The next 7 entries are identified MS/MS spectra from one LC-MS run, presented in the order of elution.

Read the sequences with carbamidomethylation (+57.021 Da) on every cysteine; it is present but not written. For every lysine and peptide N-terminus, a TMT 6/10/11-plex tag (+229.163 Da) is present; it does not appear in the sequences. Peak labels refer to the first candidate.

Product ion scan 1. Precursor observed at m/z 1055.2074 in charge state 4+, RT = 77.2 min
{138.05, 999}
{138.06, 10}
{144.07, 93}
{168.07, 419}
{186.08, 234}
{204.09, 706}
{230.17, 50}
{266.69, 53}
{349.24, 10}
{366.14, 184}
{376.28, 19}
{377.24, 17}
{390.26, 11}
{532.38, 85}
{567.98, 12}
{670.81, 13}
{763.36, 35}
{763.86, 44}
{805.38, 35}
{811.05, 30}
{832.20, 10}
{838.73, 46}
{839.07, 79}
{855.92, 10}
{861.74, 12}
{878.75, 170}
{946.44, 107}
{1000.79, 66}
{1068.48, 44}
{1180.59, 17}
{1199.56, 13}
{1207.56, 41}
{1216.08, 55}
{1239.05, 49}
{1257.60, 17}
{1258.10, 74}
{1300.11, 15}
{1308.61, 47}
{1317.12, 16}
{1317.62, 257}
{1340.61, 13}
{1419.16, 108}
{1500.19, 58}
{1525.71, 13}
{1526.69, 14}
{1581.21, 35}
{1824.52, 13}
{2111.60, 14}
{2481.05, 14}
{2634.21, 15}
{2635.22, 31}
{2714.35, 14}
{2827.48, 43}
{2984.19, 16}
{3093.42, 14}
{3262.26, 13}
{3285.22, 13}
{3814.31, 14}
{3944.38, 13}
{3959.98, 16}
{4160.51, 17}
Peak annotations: 376.28 is y1 +K, 532.38 is y2 +R, 266.69 is y2++, 1180.59 is y8, 670.81 is y9++ +C, 1525.71 is y11 +GQ, 763.36 is y11++, 377.24 is b1 +F, 946.44 is b7-NH3, 349.24 is a1, 138.05 is oxonium HexNAc fragment, 144.07 is oxonium HexNAc fragment, 168.07 is oxonium HexNAc-2H2O, 186.08 is oxonium HexNAc-H2O, 204.09 is oxonium HexNAc, 366.14 is oxonium HexHexNAc, 811.05 is Y0+++, 878.75 is Y1+++, 1216.08 is Y0++, 1317.62 is Y1++, 1419.16 is Y2++, 1500.19 is Y3++, 1581.21 is Y4++, 2634.21 is Y1, 230.17 is cleaved tag, 763.86 is y11++ 13C, 2635.22 is Y1 13C
Shortlist:
- FAN[+1784.6344]NTEGQCGTCTNDRK as its M+2 isotope: highly likely, 90%

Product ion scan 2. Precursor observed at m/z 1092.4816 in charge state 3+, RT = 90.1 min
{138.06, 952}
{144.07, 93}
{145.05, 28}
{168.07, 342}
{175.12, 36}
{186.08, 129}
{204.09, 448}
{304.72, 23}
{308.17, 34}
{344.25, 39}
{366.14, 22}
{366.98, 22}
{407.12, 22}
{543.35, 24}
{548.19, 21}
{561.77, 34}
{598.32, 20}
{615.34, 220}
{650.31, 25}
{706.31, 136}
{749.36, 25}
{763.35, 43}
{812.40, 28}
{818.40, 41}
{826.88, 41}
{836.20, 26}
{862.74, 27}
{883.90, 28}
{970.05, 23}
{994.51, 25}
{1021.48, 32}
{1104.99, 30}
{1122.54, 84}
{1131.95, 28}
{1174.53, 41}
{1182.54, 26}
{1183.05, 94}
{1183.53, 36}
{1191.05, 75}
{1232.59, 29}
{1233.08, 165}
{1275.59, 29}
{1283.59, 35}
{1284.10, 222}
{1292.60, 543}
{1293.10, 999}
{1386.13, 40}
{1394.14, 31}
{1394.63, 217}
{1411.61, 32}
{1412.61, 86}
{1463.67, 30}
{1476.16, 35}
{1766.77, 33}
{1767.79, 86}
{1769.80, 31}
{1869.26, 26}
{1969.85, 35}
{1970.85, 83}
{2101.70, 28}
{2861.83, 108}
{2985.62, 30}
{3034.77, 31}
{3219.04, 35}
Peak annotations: 175.12 is y1 +R, 615.34 is b3 +RND, 308.17 is b3++, 1122.54 is b8, 561.77 is b8++, 1411.61 is b10 +CE, 706.31 is b10++, 826.88 is b12++ +IQ, 883.90 is b13++ +N, 598.32 is b3-NH3, 138.06 is oxonium HexNAc fragment, 144.07 is oxonium HexNAc fragment, 168.07 is oxonium HexNAc-2H2O, 186.08 is oxonium HexNAc-H2O, 204.09 is oxonium HexNAc, 366.14 is oxonium HexHexNAc, 1191.05 is Y0++, 1292.60 is Y1++, 1394.14 is Y2++, 1293.10 is Y1++ 13C, 1394.63 is Y2++ 13C, 1412.61 is b10 13C
Shortlist:
- RNDAGSYECEIQNPASAN[+892.3172]R as its M+2 isotope: highly likely, 90%

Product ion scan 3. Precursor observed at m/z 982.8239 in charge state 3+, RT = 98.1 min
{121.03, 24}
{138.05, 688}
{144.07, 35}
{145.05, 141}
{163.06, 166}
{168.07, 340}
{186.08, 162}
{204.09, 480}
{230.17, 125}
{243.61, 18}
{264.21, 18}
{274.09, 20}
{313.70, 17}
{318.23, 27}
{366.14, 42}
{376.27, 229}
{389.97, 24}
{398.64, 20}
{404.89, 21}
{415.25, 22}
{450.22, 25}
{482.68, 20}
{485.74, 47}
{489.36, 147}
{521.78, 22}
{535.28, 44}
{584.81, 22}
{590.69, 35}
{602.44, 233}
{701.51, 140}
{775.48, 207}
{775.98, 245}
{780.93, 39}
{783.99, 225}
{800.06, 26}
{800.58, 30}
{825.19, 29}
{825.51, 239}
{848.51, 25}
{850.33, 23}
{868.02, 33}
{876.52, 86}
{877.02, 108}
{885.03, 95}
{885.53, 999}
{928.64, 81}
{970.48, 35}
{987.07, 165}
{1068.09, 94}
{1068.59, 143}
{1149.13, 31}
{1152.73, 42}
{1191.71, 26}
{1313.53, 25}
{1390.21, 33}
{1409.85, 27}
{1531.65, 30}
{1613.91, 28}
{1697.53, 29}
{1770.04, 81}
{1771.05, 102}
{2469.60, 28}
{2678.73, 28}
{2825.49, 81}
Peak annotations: 376.27 is y1 +K, 489.36 is y2 +L, 602.44 is y3 +L, 701.51 is y4 +V, 800.58 is y5 +V, 928.64 is y7 +GA, 1152.73 is y9 +HS, 415.25 is b2 +AN, 1191.71 is b10, 535.28 is b3-NH3, 138.05 is oxonium HexNAc fragment, 144.07 is oxonium HexNAc fragment, 168.07 is oxonium HexNAc-2H2O, 186.08 is oxonium HexNAc-H2O, 204.09 is oxonium HexNAc, 366.14 is oxonium HexHexNAc, 590.69 is Y1+++, 783.99 is Y0++, 885.53 is Y1++, 987.07 is Y2++, 1068.09 is Y3++, 1149.13 is Y4++, 1770.04 is Y1, 230.17 is cleaved tag, 1068.59 is Y3++ 13C, 1771.05 is Y1 13C
Shortlist:
- AN[+1378.4757]HSGAVVLLK as its M+1 isotope: highly likely, 90%

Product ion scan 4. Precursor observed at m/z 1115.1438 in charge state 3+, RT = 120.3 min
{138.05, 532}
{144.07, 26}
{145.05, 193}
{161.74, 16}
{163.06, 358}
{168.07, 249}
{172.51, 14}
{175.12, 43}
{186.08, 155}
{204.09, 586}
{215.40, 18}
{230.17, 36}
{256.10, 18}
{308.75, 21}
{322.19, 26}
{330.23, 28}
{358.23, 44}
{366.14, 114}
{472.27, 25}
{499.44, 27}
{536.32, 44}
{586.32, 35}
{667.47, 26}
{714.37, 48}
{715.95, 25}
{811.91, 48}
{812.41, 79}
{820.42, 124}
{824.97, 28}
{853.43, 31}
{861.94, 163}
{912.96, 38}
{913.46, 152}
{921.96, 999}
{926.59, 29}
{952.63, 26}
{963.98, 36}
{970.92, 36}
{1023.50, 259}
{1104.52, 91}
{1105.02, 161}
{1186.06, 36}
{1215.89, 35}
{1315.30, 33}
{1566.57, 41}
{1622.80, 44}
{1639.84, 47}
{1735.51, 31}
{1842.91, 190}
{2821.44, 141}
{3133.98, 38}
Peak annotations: 175.12 is y1 +R, 322.19 is y2 +F, 536.32 is y4 +TL, 358.23 is b1 +Q, 472.27 is b2 +N, 586.32 is b3 +N, 714.37 is b5 +GA, 1104.52 is b8 +FNE, 330.23 is a1, 138.05 is oxonium HexNAc fragment, 144.07 is oxonium HexNAc fragment, 168.07 is oxonium HexNAc-2H2O, 186.08 is oxonium HexNAc-H2O, 204.09 is oxonium HexNAc, 366.14 is oxonium HexHexNAc, 820.42 is Y0++, 921.96 is Y1++, 1023.50 is Y2++, 1639.84 is Y0, 1842.91 is Y1, 230.17 is cleaved tag
Shortlist:
- QNNGAFN[+1702.5813]ETLFR as its M+1 isotope: highly likely, 90%

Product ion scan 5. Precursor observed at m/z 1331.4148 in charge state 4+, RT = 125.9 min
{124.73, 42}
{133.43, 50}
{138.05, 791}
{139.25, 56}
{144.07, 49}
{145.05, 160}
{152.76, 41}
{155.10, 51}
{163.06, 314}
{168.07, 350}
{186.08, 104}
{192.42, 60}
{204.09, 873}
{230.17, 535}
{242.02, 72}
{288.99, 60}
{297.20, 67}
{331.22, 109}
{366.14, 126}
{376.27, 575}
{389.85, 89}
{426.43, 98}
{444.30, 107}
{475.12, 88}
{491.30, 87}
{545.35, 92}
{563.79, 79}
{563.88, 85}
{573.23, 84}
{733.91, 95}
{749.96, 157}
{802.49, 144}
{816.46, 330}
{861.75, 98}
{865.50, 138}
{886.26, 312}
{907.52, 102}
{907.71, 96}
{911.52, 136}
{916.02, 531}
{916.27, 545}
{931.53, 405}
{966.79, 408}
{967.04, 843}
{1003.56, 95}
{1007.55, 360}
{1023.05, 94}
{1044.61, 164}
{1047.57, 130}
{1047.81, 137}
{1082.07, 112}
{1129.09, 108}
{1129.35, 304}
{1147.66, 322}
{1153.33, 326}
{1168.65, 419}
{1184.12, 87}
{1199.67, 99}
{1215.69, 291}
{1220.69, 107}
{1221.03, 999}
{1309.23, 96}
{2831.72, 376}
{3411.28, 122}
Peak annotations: 376.27 is y1 +K, 491.30 is y2 +D, 816.46 is y5 +PVE, 331.22 is b1 +T, 444.30 is b2 +I, 545.35 is b3 +T, 802.49 is b6 +VSA, 931.53 is b7 +E, 1044.61 is b8 +L, 749.96 is b10++ +PK, 138.05 is oxonium HexNAc fragment, 144.07 is oxonium HexNAc fragment, 168.07 is oxonium HexNAc-2H2O, 186.08 is oxonium HexNAc-H2O, 204.09 is oxonium HexNAc, 366.14 is oxonium HexHexNAc, 916.02 is Y1++++, 966.79 is Y2++++, 1047.81 is Y4++++, 1153.33 is Y0+++, 1221.03 is Y1+++, 230.17 is cleaved tag, 916.27 is Y1++++ 13C, 967.04 is Y2++++ 13C
Shortlist:
- TITVSAELPKPSISSN[+1864.6342]NSKPVEDK: highly likely, 90%

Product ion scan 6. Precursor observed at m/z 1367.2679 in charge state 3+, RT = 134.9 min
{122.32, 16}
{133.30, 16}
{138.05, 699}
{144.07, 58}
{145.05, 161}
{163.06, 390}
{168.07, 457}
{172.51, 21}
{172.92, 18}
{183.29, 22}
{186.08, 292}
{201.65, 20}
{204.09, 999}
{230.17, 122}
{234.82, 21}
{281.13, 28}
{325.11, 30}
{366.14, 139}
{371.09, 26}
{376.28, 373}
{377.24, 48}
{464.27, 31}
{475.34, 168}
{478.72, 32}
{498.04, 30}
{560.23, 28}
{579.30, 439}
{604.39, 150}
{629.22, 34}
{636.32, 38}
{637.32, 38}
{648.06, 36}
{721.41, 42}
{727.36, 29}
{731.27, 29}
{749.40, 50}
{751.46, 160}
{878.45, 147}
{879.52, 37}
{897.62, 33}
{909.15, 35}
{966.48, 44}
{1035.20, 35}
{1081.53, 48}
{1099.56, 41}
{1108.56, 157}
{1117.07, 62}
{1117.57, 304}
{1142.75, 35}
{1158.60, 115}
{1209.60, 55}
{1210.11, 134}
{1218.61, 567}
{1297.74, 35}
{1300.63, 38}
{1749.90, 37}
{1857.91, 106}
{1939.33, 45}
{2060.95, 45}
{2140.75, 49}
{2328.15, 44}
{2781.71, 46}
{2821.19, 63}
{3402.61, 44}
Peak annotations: 376.28 is y1 +K, 475.34 is y2 +V, 604.39 is y3 +E, 751.46 is y4 +F, 879.52 is y5 +Q, 377.24 is b1 +F, 464.27 is b2 +S, 579.30 is b3 +D, 636.32 is b4 +G, 749.40 is b5 +L, 878.45 is b6 +E, 721.41 is a5, 138.05 is oxonium HexNAc fragment, 144.07 is oxonium HexNAc fragment, 168.07 is oxonium HexNAc-2H2O, 186.08 is oxonium HexNAc-H2O, 204.09 is oxonium HexNAc, 366.14 is oxonium HexHexNAc, 1117.07 is Y0++, 1218.61 is Y1++, 230.17 is cleaved tag, 637.32 is b4 13C, 1117.57 is Y0++ 13C
Shortlist:
- FSDGLESN[+1864.6342]SSTQFEVK as its M+2 isotope: highly likely, 90%

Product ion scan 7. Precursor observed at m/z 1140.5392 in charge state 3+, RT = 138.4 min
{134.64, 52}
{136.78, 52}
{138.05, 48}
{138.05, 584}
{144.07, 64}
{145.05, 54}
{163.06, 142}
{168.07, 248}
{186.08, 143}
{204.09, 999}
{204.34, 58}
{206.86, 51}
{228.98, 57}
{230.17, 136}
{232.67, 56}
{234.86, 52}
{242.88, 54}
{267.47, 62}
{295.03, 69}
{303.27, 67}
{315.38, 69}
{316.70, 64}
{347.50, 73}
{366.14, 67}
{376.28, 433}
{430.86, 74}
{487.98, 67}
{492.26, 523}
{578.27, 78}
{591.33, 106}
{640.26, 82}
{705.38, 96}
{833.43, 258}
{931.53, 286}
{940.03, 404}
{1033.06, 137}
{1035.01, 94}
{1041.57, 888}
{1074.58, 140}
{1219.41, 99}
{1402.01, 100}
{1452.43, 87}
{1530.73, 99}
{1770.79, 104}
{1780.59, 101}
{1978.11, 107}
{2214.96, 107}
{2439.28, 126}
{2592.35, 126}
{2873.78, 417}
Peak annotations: 376.28 is y1 +K, 492.26 is b2 +FD, 591.33 is b3 +V, 705.38 is b4 +N, 833.43 is b5 +Q, 1074.58 is b7 +LQ, 138.05 is oxonium HexNAc fragment, 144.07 is oxonium HexNAc fragment, 168.07 is oxonium HexNAc-2H2O, 186.08 is oxonium HexNAc-H2O, 204.09 is oxonium HexNAc, 366.14 is oxonium HexHexNAc, 940.03 is Y0++, 1041.57 is Y1++, 230.17 is cleaved tag
Shortlist:
- FDVNQLQN[+1540.5285]TTIK: highly likely, 90%

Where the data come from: Sample from Homo sapiens. Sample details: material: lung tissue; clinical group: never-smoker lung adenocarcinoma without EGFR or ALK alteration; extract: tryptic peptides, high-pH reversed-phase fraction, global proteome; fraction: 5. Enzymatic digestion was performed using trypsin. Spectra were recorded on Q Exactive using HCD fragmentation.